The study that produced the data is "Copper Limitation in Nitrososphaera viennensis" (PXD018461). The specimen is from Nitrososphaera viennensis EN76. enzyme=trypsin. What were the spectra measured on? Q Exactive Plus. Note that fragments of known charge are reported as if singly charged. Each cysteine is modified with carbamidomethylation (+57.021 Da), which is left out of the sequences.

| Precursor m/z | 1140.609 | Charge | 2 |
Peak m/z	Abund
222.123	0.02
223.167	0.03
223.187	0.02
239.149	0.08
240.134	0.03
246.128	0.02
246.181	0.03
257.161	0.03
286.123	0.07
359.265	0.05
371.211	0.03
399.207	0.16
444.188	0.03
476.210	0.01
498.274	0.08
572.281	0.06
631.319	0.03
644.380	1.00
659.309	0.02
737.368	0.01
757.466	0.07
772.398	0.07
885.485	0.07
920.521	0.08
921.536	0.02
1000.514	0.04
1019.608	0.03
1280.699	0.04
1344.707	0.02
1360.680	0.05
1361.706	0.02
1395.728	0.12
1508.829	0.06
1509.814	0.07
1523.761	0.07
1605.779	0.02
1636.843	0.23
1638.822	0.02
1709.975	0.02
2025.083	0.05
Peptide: KQWESLIDNFVYIPGMLVK, almost certain, 99%
Elemental formula: C108H166N24O28S | Explained intensity: 88% | Backbone bonds with an ion: 12 of 18 | Species: Nitrososphaera viennensis | Precursor neutral mass: 2279.203 Da | Order not shown by the fragments: K1-Q2, W3-E4, N9-F10, P14-M16, V18-K19
Assignments: 644.380 -> y6 | 1636.843 -> b13 | 399.207 -> internal IPGM | 1395.728 -> y12 | 498.274 -> internal PGMLV | 920.521 -> y8 | 239.149 -> b2-H2O | 772.398 -> b6 | 286.123 -> internal PGM | 885.485 -> b7 | 757.466 -> y7 | 1523.761 -> b12 | 1508.829 -> y13 | 572.281 -> b4 | 359.265 -> y3 | 1360.680 -> b11 | 1000.514 -> b8 | 1280.699 -> y11 | 246.181 -> y2 | 240.134 -> b2-NH3 | 1019.608 -> y9 | 257.161 -> b2 | 631.319 -> b10^2 | 444.188 -> internal QWE | 659.309 -> b5 | 476.210 -> internal DNFV